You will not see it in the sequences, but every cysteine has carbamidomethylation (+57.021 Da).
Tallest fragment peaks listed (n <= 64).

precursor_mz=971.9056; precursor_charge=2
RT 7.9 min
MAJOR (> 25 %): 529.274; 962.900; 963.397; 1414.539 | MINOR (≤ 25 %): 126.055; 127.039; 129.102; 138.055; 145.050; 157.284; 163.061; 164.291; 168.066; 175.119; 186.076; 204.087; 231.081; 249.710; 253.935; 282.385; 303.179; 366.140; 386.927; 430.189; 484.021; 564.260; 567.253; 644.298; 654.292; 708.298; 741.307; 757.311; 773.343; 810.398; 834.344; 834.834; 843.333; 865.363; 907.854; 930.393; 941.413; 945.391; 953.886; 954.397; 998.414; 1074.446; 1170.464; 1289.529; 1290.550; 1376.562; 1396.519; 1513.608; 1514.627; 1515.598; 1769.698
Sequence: KEGDHSSQEGDEDPEQR
Match confidence: firm, 99%
Elemental formula: C75H115N25O36
Monoisotopic mass: 1941.7937 Da
Mass error: +1.5 ppm
Explained intensity: 75%
Backbone bonds with an ion: 13 of 16
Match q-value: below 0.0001
Source protein: Histidine-rich calcium-binding protein (Hrc, Q9WVE4)
Neutral mass: 1941.797 Da
Residues the ladder does not order: G3-D4, G10-D11, P14-E15
Explained peaks: 175.12 = y1; 303.18 = y2; 529.27 = y4; 644.30 = y5; 773.34 = y6; 945.39 = y8; 1074.45 = y9; 1289.53 = y11; 1376.56 = y12; 1513.61 = y13; 757.31 = y13^2; 843.33 = y15^2; 907.85 = y16^2; 430.19 = b4; 567.25 = b5; 654.29 = b6; 741.31 = b7; 998.41 = b9; 1170.46 = b11; 1414.54 = b13; 834.34 = y15-H2O^2; 834.83 = y15-NH3^2; 1396.52 = b13-H2O; 962.90 = p-H2O^2; 963.40 = p-NH3^2

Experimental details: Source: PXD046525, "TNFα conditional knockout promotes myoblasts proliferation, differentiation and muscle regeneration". Species of origin: Mus musculus. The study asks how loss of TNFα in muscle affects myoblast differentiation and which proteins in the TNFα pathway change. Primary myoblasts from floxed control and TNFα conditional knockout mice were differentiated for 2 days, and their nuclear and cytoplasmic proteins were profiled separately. Recorded for this sample: material: primary myoblasts; genotype: floxed control (Tnf flox); time: 2 days differentiation; extract: cytoplasmic protein fraction. The digesting enzyme was trypsin. How were the spectra acquired? On Orbitrap Exploris 480, using HCD.